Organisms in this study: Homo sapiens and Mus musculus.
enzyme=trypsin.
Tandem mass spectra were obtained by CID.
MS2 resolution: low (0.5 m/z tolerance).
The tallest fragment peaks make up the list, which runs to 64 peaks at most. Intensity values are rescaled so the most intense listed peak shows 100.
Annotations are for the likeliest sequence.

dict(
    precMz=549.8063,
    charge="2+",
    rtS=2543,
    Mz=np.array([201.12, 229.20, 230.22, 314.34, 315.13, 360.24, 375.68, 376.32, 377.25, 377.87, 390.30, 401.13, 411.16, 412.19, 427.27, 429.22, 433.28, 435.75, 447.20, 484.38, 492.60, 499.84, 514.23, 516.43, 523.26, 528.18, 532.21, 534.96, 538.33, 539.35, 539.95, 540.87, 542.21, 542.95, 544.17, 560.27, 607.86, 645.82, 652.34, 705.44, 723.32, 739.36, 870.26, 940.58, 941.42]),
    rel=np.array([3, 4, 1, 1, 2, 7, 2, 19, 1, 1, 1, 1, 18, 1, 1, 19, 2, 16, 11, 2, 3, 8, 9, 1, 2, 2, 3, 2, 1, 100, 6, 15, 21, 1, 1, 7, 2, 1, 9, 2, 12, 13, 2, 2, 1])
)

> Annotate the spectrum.
a_2 = 201.12, b_2 = 229.20, b_3 = 360.24, y_1 = 376.32, y_1 M+1 = 377.25, b_4-H2O = 429.22, y_5 2+ = 435.75, b_4 = 447.20, y_6 2+ = 492.60, a_5 = 532.21, y_2 = 539.35, precursor-H2O 2+ = 540.87, b_5-H2O = 542.21, b_5 = 560.27, y_3 = 652.34, b_6-H2O = 705.44, b_6 = 723.32, y_4 = 739.36

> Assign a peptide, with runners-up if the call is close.
DIMSIYK[TMT6plex]
Confidence in the match: near certain
Other possibilities: n/a

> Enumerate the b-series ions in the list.
b2, b3, b4, b5 and b6.